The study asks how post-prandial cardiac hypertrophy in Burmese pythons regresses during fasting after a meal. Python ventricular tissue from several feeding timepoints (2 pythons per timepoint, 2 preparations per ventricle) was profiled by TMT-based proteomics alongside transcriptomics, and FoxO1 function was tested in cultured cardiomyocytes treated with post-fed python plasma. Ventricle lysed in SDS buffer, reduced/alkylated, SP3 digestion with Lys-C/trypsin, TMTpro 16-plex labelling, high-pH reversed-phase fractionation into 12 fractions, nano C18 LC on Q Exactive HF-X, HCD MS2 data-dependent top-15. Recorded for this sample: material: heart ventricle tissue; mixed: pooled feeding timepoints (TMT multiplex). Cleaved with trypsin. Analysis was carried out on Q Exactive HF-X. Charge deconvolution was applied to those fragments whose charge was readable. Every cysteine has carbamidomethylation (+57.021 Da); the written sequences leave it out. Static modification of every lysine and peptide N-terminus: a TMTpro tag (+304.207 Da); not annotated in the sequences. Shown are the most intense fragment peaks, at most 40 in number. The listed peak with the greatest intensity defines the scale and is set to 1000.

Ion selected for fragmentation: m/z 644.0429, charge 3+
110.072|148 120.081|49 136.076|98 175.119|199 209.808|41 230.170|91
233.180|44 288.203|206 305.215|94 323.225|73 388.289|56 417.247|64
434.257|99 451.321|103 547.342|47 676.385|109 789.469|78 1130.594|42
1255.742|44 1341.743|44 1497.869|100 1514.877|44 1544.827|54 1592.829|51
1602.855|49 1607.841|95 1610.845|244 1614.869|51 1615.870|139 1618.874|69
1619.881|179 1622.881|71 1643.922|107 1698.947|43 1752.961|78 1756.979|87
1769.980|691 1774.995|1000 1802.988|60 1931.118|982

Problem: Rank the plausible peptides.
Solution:
1. ELELYKEELR (confidence 99%)

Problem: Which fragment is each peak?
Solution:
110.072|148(unknown) 120.081|49(unknown) 136.076|98(Imm-Y) 175.119|199(y1) 209.808|41(unknown) 230.170|91(unknown)
233.180|44(unknown) 288.203|206(y2) 305.215|94(whole tag) 323.225|73(unknown) 388.289|56(unknown) 417.247|64(y3)
434.257|99(b1) 451.321|103(unknown) 547.342|47(b2) 676.385|109(b3) 789.469|78(b4) 1130.594|42(unknown)
1255.742|44(unknown) 1341.743|44(unknown) 1497.869|100(unknown) 1514.877|44(unknown) 1544.827|54(unknown) 1592.829|51(unknown)
1602.855|49(unknown) 1607.841|95(unknown) 1610.845|244(unknown) 1614.869|51(unknown) 1615.870|139(unknown) 1618.874|69(unknown)
1619.881|179(unknown) 1622.881|71(unknown) 1643.922|107(unknown) 1698.947|43(unknown) 1752.961|78(unknown) 1756.979|87(unknown)
1769.980|691(unknown) 1774.995|1000(unknown) 1802.988|60(unknown) 1931.118|982(unknown)

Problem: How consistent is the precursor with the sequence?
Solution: Since the calculated m/z is 644.0429, the error works out to 0.0 ppm.

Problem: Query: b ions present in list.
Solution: b1, b2, b3 and b4.

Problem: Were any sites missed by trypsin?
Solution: The number of missed sites is 1: after K6.